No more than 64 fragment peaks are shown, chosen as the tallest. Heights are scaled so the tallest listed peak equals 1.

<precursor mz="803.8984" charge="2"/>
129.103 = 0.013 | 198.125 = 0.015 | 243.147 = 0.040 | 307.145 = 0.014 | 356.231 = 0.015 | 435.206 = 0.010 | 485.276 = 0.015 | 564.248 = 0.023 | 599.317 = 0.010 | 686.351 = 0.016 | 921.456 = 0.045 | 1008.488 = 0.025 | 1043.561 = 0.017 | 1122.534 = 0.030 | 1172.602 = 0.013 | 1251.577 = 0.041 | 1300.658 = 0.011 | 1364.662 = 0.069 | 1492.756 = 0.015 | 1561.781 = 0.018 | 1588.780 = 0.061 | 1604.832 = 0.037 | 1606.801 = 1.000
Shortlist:
#1 [Carbamidomethyl]-GKLENSPFIEQC[Carbamidomethyl]K (prob. 65%)
#2 GK[Carbamidomethyl]LENSPFIEQC[Carbamidomethyl]K (prob. 25%)
Protein match: Heat shock protein 90 (HSP-90, Q8I8Z4); Residues: 459-471
Identified fragments for the leading candidate:
307.145: y2
435.206: y3
564.248: y4
921.456: y7
1008.488: y8
1122.534: y9
1251.577: y10
1364.662: y11
1492.756: y12
243.147: b2
356.231: b3
485.276: b4
599.317: b5
686.351: b6
1043.561: b9
1172.602: b10
1300.658: b11
129.103: y1-H2O
1606.801: precursor

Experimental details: Organism(s): Diplonema papillatum. Sample details: strain: ATCC 50162; material: cells; medium: ocean salt medium with 1% horse serum and 0.04% yeast extract; time: late exponential phase. Protease used: trypsin. The measurements were made on LTQ Orbitrap Elite. Fragments with a clear isotope pattern were recalculated as singly charged ions.